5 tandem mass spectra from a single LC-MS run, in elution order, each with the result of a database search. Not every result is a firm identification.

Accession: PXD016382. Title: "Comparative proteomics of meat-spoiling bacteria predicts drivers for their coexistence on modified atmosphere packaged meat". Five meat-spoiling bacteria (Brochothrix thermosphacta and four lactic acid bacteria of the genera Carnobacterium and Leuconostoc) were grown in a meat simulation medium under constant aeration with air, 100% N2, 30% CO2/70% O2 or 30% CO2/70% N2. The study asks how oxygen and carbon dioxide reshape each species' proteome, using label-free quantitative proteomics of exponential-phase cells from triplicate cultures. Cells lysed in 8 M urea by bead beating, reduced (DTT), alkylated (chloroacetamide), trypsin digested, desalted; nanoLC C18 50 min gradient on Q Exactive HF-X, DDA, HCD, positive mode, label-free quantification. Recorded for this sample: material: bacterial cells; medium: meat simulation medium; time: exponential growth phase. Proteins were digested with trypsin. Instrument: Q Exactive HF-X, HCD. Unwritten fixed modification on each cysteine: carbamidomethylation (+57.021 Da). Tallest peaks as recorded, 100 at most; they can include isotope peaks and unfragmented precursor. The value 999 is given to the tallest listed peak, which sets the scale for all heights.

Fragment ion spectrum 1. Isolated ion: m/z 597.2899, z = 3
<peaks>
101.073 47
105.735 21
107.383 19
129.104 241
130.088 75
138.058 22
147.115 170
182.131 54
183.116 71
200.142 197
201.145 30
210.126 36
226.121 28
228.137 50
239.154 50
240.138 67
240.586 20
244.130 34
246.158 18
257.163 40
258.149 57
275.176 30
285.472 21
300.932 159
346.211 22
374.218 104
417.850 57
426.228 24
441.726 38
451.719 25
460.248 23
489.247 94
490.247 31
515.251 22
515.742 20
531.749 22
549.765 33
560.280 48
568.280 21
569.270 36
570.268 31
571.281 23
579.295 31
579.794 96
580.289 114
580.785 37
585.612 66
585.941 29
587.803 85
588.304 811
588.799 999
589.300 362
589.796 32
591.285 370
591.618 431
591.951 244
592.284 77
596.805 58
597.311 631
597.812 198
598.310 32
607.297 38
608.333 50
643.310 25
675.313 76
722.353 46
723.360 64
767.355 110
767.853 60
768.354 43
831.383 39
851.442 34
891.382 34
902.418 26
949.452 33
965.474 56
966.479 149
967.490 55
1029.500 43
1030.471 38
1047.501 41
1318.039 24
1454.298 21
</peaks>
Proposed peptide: QKEERLDSEDAN(deam)GAAR
ID confidence: 0.99
PTMs: deamidation on N12; Intensity explained: 26%; Order taken from the database: R5-D7, S8-E9, G13-A14, A15-R16
Peak annotations: [(246.158, "y2 +AR"), (374.218, "y4 +GA"), (489.247, "y5 +N(deam)"), (560.280, "y6 +A"), (675.313, "y7 +D"), (891.382, "y9 +SE"), (767.355, "y14^2"), (831.383, "y15^2 +K"), (257.163, "b2 +QK"), (515.251, "b4 +EE"), (239.154, "b2-H2O"), (240.138, "b2-NH3"), (441.726, "b7-NH3^2"), (549.765, "b9-NH3^2"), (101.073, "a1"), (591.285, "precursor-H2O^3"), (490.247, "y5 M+1"), (591.618, "precursor-H2O^3 M+1"), (591.951, "precursor-H2O^3 M+2"), (592.284, "precursor-H2O^3 M+3"), (767.853, "y14^2 M+1"), (768.354, "y14^2 M+2")]

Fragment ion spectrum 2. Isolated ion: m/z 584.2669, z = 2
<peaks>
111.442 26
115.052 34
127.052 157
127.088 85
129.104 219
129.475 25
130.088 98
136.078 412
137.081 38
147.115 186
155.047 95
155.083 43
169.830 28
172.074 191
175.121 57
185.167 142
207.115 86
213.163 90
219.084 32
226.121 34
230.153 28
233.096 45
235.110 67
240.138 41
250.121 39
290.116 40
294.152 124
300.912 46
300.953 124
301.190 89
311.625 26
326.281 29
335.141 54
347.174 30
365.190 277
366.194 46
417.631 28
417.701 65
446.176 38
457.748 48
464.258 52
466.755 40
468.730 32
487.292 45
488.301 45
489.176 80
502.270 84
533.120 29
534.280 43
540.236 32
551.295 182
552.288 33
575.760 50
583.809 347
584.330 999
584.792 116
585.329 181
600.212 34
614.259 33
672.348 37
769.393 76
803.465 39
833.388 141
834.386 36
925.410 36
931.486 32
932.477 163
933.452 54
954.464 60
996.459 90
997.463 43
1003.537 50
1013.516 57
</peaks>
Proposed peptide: GNYN(-nh3)GQSVAM(ox)K
ID confidence: 0.50
Other contenders: GNYNGQ(-nh3)SVAM(ox)K [0.25]; none of these [0.25]
The site of the modification is ambiguous.
Peak annotations for the first candidate: [(147.115, "y1 +K"), (294.152, "y2 +M(ox)"), (365.190, "y3 +A"), (464.258, "y4 +V"), (551.295, "y5 +S"), (833.388, "y8 +N(-nh3)GQ"), (996.459, "y9 +Y"), (172.074, "b2 +GN"), (335.141, "b3 +Y"), (489.176, "b5 +N(-nh3)G"), (129.104, "y1-H2O"), (130.088, "y1-NH3"), (230.153, "y2-CH4SO"), (301.190, "y3-CH4SO"), (487.292, "y5-CH4SO"), (769.393, "y8-CH4SO"), (155.047, "b2-NH3"), (600.212, "b6-NH3"), (575.760, "precursor-NH3^2"), (219.084, "int. AM(ox)"), (136.078, "Y immonium"), (137.081, "Y immonium M+1"), (366.194, "y3 M+1"), (834.386, "y8 M+1"), (997.463, "y9 M+1")]

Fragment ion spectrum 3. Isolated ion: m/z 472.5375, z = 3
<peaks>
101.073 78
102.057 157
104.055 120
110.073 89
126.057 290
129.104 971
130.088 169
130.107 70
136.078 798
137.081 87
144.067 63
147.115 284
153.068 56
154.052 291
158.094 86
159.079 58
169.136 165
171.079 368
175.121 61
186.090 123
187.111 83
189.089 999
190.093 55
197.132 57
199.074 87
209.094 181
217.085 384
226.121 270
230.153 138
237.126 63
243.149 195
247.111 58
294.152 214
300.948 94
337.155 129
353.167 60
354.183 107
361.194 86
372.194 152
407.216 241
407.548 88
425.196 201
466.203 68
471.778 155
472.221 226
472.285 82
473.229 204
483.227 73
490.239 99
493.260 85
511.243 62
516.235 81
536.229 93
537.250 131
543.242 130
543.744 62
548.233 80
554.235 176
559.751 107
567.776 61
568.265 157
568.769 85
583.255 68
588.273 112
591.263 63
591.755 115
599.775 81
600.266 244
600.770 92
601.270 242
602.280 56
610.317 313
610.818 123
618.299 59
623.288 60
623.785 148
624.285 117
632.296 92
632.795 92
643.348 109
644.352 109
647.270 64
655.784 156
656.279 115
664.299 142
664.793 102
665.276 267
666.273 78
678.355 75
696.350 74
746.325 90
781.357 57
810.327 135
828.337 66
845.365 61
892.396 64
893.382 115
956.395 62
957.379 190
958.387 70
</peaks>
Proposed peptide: SENKEYQ(-nh3)EMM(ox)K
ID confidence: 0.70
Other contenders: none of these [0.30]
Peak annotations: [(147.115, "y1 +K"), (294.152, "y2 +M(ox)"), (425.196, "y3 +M"), (554.235, "y4 +E"), (665.276, "y5 +Q(-nh3)"), (828.337, "y6 +Y"), (957.379, "y7 +E"), (543.242, "y8^2 +K"), (600.266, "y9^2 +N"), (217.085, "b2 +SE"), (588.273, "b5 +NKE"), (129.104, "y1-H2O"), (130.088, "y1-NH3"), (230.153, "y2-CH4SO"), (361.194, "y3-CH4SO"), (490.239, "y4-CH4SO"), (536.229, "y4-H2O"), (601.270, "y5-CH4SO"), (647.270, "y5-H2O"), (810.327, "y6-H2O"), (893.382, "y7-CH4SO"), (511.243, "y8-CH4SO^2"), (568.265, "y9-CH4SO^2"), (591.263, "y9-H2O^2"), (591.755, "y9-NH3^2"), (655.784, "y10-H2O^2"), (199.074, "b2-H2O"), (189.089, "a2"), (354.183, "int. ENK-H2O"), (372.194, "int. ENK"), (102.057, "E immonium"), (104.055, "M immonium"), (136.078, "Y immonium"), (130.107, "y1-H2O M+1"), (137.081, "Y immonium M+1"), (190.093, "a2 M+1"), (543.744, "y8^2 M+1"), (568.769, "y9-CH4SO^2 M+1"), (600.770, "y9^2 M+1"), (656.279, "y10-H2O^2 M+1"), (958.387, "y7 M+1")]

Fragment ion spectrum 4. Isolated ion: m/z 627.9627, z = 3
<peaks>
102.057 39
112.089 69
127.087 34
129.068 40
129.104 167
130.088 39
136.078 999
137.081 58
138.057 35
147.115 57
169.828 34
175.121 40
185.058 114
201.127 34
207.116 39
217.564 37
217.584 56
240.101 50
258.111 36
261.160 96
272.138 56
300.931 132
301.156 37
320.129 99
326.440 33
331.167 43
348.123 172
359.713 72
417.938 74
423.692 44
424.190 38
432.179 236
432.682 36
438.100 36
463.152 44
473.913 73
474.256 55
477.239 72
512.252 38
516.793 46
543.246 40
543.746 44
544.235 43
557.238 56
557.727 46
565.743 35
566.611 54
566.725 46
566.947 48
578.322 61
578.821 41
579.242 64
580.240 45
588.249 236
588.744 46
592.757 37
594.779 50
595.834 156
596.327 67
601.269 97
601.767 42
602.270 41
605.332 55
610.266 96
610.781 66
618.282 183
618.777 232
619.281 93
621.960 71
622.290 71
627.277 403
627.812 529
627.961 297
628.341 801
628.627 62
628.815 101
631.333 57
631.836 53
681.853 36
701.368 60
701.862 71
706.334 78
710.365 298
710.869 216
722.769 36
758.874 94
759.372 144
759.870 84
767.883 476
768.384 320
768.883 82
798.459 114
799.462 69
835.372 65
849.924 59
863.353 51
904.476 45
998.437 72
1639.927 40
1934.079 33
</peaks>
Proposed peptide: SN(-nh3)YDGTNDKGEIKSENK
ID confidence: 0.70
Other contenders: none of these [0.30]
Peak annotations: [(147.115, "y1 +K"), (261.160, "y2 +N"), (477.239, "y4 +SE"), (605.332, "y5 +K"), (359.713, "y6^2 +I"), (904.476, "y8 +GE"), (516.793, "y9^2 +K"), (631.333, "y11^2 +ND"), (681.853, "y12^2 +T"), (710.365, "y13^2 +G"), (767.883, "y14^2 +D"), (566.611, "y15^3 +Y"), (185.058, "b2 +SN(-nh3)"), (348.123, "b3 +Y"), (463.152, "b4 +D"), (129.104, "y1-H2O"), (130.088, "y1-NH3"), (701.368, "y13-H2O^2"), (701.862, "y13-NH3^2"), (758.874, "y14-H2O^2"), (759.372, "y14-NH3^2"), (320.129, "a3"), (621.960, "precursor-H2O^3"), (627.961, "precursor^3"), (301.156, "int. DKG"), (102.057, "E immonium"), (136.078, "Y immonium"), (137.081, "Y immonium M+1"), (566.947, "y15^3 M+1"), (622.290, "precursor-H2O^3 M+1"), (631.836, "y11^2 M+1"), (710.869, "y13^2 M+1"), (759.870, "y14-NH3^2 M+1"), (768.384, "y14^2 M+1"), (768.883, "y14^2 M+2")]

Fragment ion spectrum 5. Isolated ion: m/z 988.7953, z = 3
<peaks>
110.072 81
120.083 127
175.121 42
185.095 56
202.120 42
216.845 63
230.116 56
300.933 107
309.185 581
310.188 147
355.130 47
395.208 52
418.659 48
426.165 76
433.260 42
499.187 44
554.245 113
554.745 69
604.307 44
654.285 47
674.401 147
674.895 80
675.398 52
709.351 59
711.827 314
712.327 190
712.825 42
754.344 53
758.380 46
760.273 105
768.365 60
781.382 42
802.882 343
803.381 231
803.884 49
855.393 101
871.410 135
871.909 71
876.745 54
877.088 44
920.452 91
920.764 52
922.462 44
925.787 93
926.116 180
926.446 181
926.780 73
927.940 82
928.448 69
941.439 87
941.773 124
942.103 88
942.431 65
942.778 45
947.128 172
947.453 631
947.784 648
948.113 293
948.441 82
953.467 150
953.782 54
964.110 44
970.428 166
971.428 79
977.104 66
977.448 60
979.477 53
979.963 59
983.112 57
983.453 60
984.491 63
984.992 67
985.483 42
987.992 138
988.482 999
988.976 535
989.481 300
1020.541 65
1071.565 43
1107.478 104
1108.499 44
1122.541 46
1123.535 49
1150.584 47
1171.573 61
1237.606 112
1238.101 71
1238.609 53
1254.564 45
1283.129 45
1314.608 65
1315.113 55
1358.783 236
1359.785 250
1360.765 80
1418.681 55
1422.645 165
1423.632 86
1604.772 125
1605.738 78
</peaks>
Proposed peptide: QTGN(deam)ENM(ox)IILHCLPAFHDTETEYGR picked at isotope +1
ID confidence: 0.40
Other contenders: QTGNEN(deam)M(ox)IILHCLPAFHDTETEYGR picked at isotope +1 [0.35]; Q(deam)TGNENM(ox)IILHCLPAFHDTETEYGR picked at isotope +1 [0.10]; none of these [0.15]
Peak annotations for the first candidate: [(175.121, "y1 +R"), (395.208, "y3 +YG"), (754.344, "y6 +ETE"), (855.393, "y7 +T"), (970.428, "y8 +D"), (1107.478, "y9 +H"), (554.245, "y9^2"), (1254.564, "y10 +F"), (1422.645, "y12 +PA"), (711.827, "y12^2"), (768.365, "y13^2 +L"), (230.116, "b2 +QT"), (654.285, "y11-H2O^2"), (202.120, "a2"), (110.072, "H immonium"), (120.083, "F immonium"), (554.745, "y9^2 M+1"), (712.327, "y12^2 M+1"), (712.825, "y12^2 M+2"), (971.428, "y8 M+1")]